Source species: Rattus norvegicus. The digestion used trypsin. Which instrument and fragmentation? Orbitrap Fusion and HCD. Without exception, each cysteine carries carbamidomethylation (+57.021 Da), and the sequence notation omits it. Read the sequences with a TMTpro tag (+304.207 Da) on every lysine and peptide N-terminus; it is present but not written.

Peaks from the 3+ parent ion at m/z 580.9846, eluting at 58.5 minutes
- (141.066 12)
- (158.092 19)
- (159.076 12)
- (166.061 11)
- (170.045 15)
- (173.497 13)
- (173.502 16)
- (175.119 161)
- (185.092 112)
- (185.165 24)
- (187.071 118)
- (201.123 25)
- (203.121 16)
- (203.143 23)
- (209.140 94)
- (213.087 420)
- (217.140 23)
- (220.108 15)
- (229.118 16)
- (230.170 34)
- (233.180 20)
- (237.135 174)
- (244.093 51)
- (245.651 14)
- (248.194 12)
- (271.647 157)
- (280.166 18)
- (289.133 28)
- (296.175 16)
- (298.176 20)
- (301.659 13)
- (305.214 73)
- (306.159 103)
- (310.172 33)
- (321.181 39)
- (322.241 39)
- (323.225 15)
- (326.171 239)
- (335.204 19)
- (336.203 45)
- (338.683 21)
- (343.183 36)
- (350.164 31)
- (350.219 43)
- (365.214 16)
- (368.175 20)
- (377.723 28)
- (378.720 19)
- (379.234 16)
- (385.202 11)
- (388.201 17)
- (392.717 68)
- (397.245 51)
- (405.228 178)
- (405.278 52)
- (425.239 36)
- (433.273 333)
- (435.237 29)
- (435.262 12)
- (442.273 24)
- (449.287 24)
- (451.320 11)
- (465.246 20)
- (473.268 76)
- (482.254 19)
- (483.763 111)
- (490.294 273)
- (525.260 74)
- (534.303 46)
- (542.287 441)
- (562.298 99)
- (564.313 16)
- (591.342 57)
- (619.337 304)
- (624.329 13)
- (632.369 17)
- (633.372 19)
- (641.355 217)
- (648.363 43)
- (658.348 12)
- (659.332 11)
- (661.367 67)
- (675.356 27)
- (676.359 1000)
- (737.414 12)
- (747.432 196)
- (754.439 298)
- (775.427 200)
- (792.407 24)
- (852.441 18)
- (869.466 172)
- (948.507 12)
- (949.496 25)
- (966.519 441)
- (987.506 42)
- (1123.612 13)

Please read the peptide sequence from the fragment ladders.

The precursor at m/z 580.9846 with charge 3+ has a neutral mass of 1739.932 Da.

Take water plus a proton (19.018) as the start and read the y series from the C-terminus:
y1 175.119: +156.101 = R
y2 306.159: +131.040 = M
y3 405.228: +99.069 = V
y4 542.287: +137.059 = H
y5 641.355: +99.068 = V
y6 754.439: +113.084 = L/I
y7 869.466: +115.027 = D
y8 966.519: +97.053 = P
Difference between MH+ and the last y ion: 774.42 = a stretch of undetermined residues

Series: b; read from: N-terminus; start: a proton (1.007):
b1 433.273: +432.266 = Q with the terminal +304.21
b2 490.294: +57.021 = G
b3 619.337: +129.043 = E
b4 676.359: +57.022 = G
b5 775.427: +99.068 = V
b7 987.506: +212.079 = perhaps D + P (order unknown)

The matching peptide is QGEGVPDLVHVMR; 1739.931 Da is its calculated mass. Telling L from I takes more than these masses.

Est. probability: 99%
Peak identities: 158.09: y1-NH3, 159.08: int. GE-CO, 175.12: y1, 185.09: int. PD-CO, 187.07: int. GE, 201.12: int. DL-CO, 209.14: int. VH-CO, 213.09: int. PD, 229.12: int. DL, 237.14: int. VH, 244.09: int. GEG, 271.65: y4(2+), 289.13: y2-NH3, 305.21: tag ion, 306.16: y2, 321.18: y5(2+), 326.17: int. PDL, 336.20: int. VHV, 350.22: int. LVH, 368.18: int. HVM, 377.72: y6(2+), 388.20: y3-NH3, 405.23: y3, 405.28: a1, 425.24: int. VPDL, 433.27: b1, 435.24: y7(2+), 449.29: int. LVHV, 465.25: int. DLVH, 473.27: b2-NH3, 483.76: y8(2+), 490.29: b2, 525.26: y4-NH3, 542.29: y4, 562.30: int. PDLVH, 591.34: a3, 619.34: b3, 624.33: y5-NH3, 641.36: y5, 648.36: a4, 658.35: b4-H2O, 659.33: b4-NH3, 661.37: int. PDLVHV, 676.36: b4, 737.41: y6-NH3, 747.43: a5, 754.44: y6, 775.43: b5, 852.44: y7-NH3, 869.47: y7, 948.51: y8-H2O, 949.50: y8-NH3, 966.52: y8, 987.51: b7